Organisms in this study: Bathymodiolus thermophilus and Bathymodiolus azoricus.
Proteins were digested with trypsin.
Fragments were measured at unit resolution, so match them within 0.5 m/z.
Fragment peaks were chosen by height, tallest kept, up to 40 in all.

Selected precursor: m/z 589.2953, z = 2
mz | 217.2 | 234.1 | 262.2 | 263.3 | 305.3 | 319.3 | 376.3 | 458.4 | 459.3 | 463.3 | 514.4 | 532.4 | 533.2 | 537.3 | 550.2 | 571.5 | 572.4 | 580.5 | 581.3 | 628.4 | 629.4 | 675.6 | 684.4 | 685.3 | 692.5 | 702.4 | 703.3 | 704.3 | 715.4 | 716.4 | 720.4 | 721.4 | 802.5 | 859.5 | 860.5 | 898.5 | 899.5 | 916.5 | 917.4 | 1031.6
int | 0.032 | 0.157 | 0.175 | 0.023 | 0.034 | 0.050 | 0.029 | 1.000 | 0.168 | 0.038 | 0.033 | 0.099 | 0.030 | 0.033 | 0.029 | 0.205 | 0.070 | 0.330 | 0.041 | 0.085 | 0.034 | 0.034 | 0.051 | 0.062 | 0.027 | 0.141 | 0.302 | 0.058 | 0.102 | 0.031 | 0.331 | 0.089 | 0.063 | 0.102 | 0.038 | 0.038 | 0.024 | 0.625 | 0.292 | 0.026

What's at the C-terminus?
Lysine, K.

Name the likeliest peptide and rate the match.
NFGGSSGIPVDK
Assignment confidence: 99%

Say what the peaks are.
234.1  a2
262.2  b2 or y2
319.3  b3
376.3  b4
458.4  y4
459.3  y4 isotope
463.3  b5
532.4  y11^2 or b6-18
550.2  b6
571.5  y5
572.4  y5 isotope
580.5  p-18^2
628.4  y6
629.4  y6 isotope
702.4  b8-18
703.3  b8-17
704.3  b8-17 isotope
715.4  y7
716.4  y7 isotope
720.4  b8
721.4  b8 isotope
802.5  y8
859.5  y9
860.5  y9 isotope
916.5  y10 or b10
1031.6  b11

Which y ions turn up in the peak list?
y4, y5, y6, y7, y8 and y9.

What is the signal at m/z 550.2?
The ion b6 accounts for m/z 550.2: the first 6 residues (NFGGSS), charge 1+.

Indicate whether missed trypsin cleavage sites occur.
No, none.

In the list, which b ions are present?
b3, b4, b5, b6, b8 and b11.